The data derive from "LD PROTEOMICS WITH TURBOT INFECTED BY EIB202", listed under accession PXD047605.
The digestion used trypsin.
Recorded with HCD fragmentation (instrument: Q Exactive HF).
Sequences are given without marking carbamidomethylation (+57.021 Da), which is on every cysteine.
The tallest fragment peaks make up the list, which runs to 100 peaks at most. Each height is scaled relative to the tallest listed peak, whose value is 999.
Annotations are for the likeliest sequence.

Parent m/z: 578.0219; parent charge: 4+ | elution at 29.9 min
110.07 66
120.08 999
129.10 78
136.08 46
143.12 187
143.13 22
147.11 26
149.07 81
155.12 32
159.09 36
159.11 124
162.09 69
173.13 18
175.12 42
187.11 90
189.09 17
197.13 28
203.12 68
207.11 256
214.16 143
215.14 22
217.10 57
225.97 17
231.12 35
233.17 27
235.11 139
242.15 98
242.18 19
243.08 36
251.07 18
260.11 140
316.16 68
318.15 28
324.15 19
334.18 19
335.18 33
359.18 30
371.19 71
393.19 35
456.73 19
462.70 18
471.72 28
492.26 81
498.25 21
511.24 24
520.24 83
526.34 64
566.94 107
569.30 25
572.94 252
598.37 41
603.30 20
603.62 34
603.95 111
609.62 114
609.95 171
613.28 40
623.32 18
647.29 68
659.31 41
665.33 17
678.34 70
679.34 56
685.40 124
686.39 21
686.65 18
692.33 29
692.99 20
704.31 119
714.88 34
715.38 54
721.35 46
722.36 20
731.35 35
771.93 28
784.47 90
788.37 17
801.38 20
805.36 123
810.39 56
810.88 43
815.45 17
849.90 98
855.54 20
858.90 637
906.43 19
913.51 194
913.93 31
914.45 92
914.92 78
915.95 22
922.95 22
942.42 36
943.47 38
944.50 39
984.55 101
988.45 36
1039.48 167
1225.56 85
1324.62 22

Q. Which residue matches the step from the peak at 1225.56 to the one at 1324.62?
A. A difference of 99.06 is observed; it matches valine (V), residue mass 99.07.

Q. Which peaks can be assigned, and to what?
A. y1 175.12, y5 647.29, y5²⁺ 324.15, y6 704.31, y7 805.36, y8 942.42, y8²⁺ 471.72, y9 1039.48, y9²⁺ 520.24, y10 1225.56, y10²⁺ 613.28, y11 1324.62, y12²⁺ 731.35, y14²⁺ 810.39, y15²⁺ 858.90, y15³⁺ 572.94, y16²⁺ 922.95, y17²⁺ 988.45, y17³⁺ 659.31, y18³⁺ 692.33, y19³⁺ 721.35, b2 235.11, b3 334.18, y8-H2O²⁺ 462.70, y9-H2O²⁺ 511.24, y14-H2O²⁺ 801.38, y15-H2O²⁺ 849.90, y16-H2O²⁺ 913.93, b2-H2O 217.10, b3-H2O 316.16, a2 207.11, int(SV-CO) 159.11, int(SV) 187.11, int(VM-CO) 203.12, int(VM) 231.12, int(MQ) 260.11, int(SVM) 318.15, int(VMQ) 359.18, int(PGTH) 393.19, int(PGTHV) 492.26, int(PGTHVW) 678.34, immonium H 110.07, immonium F 120.08, immonium W 159.09

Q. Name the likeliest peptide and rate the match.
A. FSVMQPGTHVWPHTGPTNCR (very strong, 99%)

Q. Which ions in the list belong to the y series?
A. y1, y5, y6, y7, y8, y9, y10, y11, y12, y14, y15, y16, y17, y18 and y19.

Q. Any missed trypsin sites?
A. The peptide contains none.